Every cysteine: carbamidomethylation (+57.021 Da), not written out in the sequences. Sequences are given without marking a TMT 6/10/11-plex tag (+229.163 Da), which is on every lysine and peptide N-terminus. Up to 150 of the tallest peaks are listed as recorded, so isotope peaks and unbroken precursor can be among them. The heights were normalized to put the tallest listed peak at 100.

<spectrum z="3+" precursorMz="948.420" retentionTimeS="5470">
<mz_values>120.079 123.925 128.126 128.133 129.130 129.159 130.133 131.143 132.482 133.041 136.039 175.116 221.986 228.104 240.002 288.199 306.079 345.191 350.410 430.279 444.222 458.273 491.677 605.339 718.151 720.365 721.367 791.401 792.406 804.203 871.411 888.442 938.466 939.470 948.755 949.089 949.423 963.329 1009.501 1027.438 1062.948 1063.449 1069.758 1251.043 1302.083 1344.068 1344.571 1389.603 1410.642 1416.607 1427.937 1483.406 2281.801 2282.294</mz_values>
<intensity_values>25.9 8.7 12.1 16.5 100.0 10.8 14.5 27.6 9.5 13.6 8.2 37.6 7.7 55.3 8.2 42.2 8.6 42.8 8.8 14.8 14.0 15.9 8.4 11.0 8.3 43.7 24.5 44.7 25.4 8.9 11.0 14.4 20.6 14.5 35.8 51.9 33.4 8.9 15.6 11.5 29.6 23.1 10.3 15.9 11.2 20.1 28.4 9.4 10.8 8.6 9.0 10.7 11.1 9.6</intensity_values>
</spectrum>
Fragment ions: 175.116 -> y1 +R, 288.199 -> y2 +I, 444.222 -> y7^2, 345.191 -> b1 +D, 458.273 -> b2 +L, 605.339 -> b3 +F, 720.365 -> b4 +D, 791.401 -> b5 +A, 938.466 -> b6 +F, 1009.501 -> b7 +A, 1410.642 -> y12-NH3, 430.279 -> a2, 120.079 -> Imm-F, 133.041 -> Imm-C(cam), 128.126 -> tag reporter, 128.133 -> tag reporter, 129.130 -> tag reporter, 130.133 -> tag reporter, 131.143 -> tag reporter, 721.367 -> b4 iso1, 792.406 -> b5 iso1, 939.470 -> b6 iso1
Putative peptide: DLFDAFACSCGPAWEGPRCEIR
Confidence in the match: 99%
Monoisotopic mass: 2842.2828 Da; Matched intensity: 53%; Backbone bonds with an ion: 10 of 21; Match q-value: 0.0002; Protein: Protein crumbs homolog 2 (Crb2, Q80YA8); Position in protein: 1070-1091; Taxon: Mus musculus; Neutral mass: 2842.238 Da; Residues the ladder does not order: C8-E15, G16-E20

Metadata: Sampled organism(s): Mus musculus. Sample conditions: run type: fraction series; material: striatum; mixed conditions: vehicle + L-dopa and sitagliptin + L-dopa; fraction: fraction 03. Protease for the digest: trypsin. Recorded with HCD fragmentation (instrument: Orbitrap Exploris 240).